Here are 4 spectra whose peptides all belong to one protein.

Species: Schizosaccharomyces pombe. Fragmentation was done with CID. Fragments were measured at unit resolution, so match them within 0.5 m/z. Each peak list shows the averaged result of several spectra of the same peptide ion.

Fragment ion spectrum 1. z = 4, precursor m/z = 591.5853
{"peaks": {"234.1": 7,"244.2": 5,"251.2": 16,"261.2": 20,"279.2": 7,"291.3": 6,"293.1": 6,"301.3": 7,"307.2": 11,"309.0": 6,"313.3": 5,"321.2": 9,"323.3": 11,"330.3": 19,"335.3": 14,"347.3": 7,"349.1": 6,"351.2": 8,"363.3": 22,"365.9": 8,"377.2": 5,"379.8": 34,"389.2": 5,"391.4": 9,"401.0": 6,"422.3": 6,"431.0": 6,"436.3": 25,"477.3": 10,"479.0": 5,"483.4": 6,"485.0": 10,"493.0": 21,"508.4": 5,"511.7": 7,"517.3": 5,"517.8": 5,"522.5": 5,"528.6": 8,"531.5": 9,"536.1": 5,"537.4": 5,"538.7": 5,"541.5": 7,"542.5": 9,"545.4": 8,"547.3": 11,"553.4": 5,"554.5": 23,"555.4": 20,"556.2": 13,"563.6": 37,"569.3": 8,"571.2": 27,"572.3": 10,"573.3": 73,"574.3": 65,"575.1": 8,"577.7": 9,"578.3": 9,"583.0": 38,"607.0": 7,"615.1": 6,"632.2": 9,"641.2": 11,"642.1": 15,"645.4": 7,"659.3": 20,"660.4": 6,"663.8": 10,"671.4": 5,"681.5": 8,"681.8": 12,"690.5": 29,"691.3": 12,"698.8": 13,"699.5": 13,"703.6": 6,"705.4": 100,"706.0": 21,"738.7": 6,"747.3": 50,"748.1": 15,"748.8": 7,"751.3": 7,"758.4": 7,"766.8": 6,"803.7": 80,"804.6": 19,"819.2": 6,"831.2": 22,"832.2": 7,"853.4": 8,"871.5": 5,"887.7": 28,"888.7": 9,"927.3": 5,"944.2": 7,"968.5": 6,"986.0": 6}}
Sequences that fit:
- IHAAEHVILVQAIHQIITDNK | 0.99
Annotated peaks:
  251.2 b2
  261.2 y2
  330.3 b6^2+
  379.8 b7^2+
  436.3 b8^2+
  477.3 y4
  485.0 y8^2+
  493.0 b9^2+
  542.5 b10^2+
  573.3 y5-NH3
  641.2 y11^2+ or b6-H2O
  642.1 b12^2+
  659.3 b6
  660.4 b6 isotope
  681.5 y18^3+ or y12-H2O^2+
  690.5 y12^2+
  698.8 b13^2+
  705.4 y19^3+
  747.3 y13^2+
  758.4 b7
  803.7 y14^2+
  831.2 b15^2+
  853.4 b8-H2O or y15^2+
  871.5 b8
  887.7 b16^2+
  944.2 b17^2+
  968.5 y8

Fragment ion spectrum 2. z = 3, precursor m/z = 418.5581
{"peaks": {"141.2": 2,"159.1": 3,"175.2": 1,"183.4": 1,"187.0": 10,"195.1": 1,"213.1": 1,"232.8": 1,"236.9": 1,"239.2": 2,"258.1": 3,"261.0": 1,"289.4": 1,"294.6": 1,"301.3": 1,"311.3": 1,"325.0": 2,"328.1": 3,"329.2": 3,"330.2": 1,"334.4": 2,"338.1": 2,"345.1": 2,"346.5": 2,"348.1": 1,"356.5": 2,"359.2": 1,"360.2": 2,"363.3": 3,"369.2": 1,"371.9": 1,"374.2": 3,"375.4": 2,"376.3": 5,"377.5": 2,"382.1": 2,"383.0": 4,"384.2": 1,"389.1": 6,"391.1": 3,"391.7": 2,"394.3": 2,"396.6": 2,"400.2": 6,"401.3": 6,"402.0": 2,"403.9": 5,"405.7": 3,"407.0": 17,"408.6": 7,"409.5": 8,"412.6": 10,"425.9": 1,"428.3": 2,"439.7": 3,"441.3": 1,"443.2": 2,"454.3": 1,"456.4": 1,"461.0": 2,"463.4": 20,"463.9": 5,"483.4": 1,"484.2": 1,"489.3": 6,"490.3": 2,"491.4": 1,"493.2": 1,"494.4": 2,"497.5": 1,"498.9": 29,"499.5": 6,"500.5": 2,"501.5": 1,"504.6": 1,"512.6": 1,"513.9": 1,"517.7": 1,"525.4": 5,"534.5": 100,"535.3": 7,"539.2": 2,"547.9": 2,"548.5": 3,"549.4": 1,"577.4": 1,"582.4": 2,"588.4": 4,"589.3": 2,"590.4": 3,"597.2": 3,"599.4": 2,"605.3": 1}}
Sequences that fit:
- GEAAVTHVLSNR | 0.99
Annotated peaks:
  159.1 a2
  187.0 b2
  258.1 b3
  329.2 b4
  363.3 y6^2+
  376.3 y3
  412.6 parent-H2O^3+
  463.4 y8^2+
  489.3 y4
  490.3 y4 isotope
  498.9 y9^2+
  534.5 y10^2+
  588.4 y5
  589.3 y5 isotope

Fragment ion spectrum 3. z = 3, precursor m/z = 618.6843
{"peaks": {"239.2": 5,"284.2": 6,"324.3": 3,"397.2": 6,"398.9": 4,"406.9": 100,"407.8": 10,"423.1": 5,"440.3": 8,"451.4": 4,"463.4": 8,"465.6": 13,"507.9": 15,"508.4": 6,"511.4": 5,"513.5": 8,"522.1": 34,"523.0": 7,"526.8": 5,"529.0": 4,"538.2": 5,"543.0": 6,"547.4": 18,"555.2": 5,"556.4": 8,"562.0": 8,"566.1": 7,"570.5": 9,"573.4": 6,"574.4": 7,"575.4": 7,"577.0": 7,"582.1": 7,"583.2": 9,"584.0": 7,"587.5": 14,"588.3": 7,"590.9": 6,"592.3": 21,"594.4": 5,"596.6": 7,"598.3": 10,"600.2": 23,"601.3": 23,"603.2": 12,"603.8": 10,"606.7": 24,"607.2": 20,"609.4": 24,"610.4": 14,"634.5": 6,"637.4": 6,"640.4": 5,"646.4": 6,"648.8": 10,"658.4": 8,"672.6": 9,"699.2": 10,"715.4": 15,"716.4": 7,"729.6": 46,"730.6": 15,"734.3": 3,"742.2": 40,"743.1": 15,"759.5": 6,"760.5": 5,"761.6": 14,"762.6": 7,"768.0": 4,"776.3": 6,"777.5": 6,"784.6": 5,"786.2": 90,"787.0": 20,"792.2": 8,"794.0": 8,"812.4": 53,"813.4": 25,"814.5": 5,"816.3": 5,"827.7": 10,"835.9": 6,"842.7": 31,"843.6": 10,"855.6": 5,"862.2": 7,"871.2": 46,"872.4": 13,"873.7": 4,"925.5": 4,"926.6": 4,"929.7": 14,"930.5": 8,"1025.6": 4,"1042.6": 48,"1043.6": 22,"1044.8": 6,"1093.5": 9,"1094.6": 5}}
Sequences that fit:
- IGIINLHPALPGAFNGIH | 0.99
Annotated peaks:
  284.2 b3
  397.2 b4
  406.9 y8^2+
  440.3 y4
  463.4 y9^2+
  465.6 b9^2+
  511.4 b5
  522.1 b10^2+
  547.4 y11^2+
  570.5 b11^2+
  587.5 y5
  634.5 b13^2+
  658.4 y6
  672.6 y13^2+
  715.4 y7
  716.4 y7 isotope
  729.6 y14^2+
  761.6 b7
  762.6 b7 isotope
  786.2 y15^2+
  812.4 y8
  813.4 y8 isotope
  842.7 y16^2+
  871.2 y17^2+
  925.5 y9
  929.7 b9
  1042.6 b10
  1043.6 b10 isotope
  1093.5 y11
  1094.6 y11 isotope

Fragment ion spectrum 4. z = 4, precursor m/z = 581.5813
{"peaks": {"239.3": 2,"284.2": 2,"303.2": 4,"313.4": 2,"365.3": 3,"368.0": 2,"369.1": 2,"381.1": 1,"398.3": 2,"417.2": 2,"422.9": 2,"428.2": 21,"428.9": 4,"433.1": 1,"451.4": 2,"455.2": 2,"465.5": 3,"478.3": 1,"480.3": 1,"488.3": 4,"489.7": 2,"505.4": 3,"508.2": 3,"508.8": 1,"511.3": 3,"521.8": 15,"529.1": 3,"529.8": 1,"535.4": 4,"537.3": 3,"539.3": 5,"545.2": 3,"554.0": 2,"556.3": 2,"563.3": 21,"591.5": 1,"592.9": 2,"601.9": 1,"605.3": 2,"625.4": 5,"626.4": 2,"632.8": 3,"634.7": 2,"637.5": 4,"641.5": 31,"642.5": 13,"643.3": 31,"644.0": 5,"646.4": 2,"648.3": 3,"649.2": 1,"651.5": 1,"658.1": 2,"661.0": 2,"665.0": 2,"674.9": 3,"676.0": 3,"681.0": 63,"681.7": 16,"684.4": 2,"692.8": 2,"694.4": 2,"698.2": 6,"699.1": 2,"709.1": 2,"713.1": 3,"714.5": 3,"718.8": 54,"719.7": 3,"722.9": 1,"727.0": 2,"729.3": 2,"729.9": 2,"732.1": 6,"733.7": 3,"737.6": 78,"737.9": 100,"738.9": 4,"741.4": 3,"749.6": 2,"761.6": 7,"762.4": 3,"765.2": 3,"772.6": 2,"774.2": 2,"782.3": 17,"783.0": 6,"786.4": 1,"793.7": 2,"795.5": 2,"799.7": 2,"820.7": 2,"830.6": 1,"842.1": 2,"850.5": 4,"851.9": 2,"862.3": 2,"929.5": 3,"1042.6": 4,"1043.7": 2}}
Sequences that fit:
- IGIINLHPALPGAFNGIHAIER | 0.99
Annotated peaks:
  428.2 y12^3+
  488.3 y4
  511.3 b5
  521.8 y15^3+ or b10^2+
  592.9 y11^2+
  625.4 y5
  626.4 y5 isotope
  641.5 y12^2+
  643.3 y18^3+
  681.0 y19^3+
  718.8 y20^3+
  737.9 y21^3+
  761.6 b7
  762.4 b7 isotope
  782.3 y15^2+
  795.5 y7
  929.5 b9
  1042.6 b10
  1043.7 b10 isotope

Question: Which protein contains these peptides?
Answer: Phosphoribosylglycinamide formyltransferase (ade5, Q9UUK7).

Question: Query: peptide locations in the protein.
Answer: GEAAVTHVLSNR (30-41), IGIINLHPALPGAFNGIH (116-133), IGIINLHPALPGAFNGIHAIER (116-137), IHAAEHVILVQAIHQIITDNK (187-207).

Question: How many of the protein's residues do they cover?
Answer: Out of 207 residues, 55; that is 27%.